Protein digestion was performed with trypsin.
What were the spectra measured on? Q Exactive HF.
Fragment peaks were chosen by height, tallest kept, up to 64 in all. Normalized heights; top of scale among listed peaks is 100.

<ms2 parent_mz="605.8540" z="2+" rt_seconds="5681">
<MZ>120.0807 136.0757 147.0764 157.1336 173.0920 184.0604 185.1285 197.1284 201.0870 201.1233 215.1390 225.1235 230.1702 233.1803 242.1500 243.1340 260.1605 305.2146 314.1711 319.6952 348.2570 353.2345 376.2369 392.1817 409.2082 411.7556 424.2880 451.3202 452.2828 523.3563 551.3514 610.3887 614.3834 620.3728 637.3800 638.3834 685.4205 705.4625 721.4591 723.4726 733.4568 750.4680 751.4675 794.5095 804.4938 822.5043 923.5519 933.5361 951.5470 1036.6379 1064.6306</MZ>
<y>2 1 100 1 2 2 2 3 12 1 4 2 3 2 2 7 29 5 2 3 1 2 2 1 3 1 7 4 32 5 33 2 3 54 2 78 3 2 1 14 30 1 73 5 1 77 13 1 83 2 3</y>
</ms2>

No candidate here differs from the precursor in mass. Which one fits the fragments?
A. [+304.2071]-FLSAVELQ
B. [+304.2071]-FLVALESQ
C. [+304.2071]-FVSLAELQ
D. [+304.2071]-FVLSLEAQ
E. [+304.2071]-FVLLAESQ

Final answer: C, [+304.2071]-FVSLAELQ. Counting the matched b and y ions gives 6 for A, 3 for B, 9 for C, 5 for D and 4 for E.

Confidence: 0.99
Peak annotations:
120.0807  imm. F
147.0764  y(1)
157.1336  int(LA-CO)
173.0920  int(AE-CO)
185.1285  int(LA)
201.0870  int(AE)
201.1233  int(SL)
242.1500  y(2)-H2O
243.1340  y(2)-NH3
260.1605  y(2)
305.2146  tag ion
314.1711  int(LAE)
424.2880  a(1)
452.2828  b(1)
523.3563  a(2)
551.3514  b(2)
610.3887  a(3)
620.3728  b(3)-H2O
638.3834  b(3)
723.4726  a(4)
733.4568  b(4)-H2O
751.4675  b(4)
794.5095  a(5)
804.4938  b(5)-H2O
822.5043  b(5)
923.5519  a(6)
933.5361  b(6)-H2O
951.5470  b(6)
1036.6379  a(7)
1064.6306  b(7)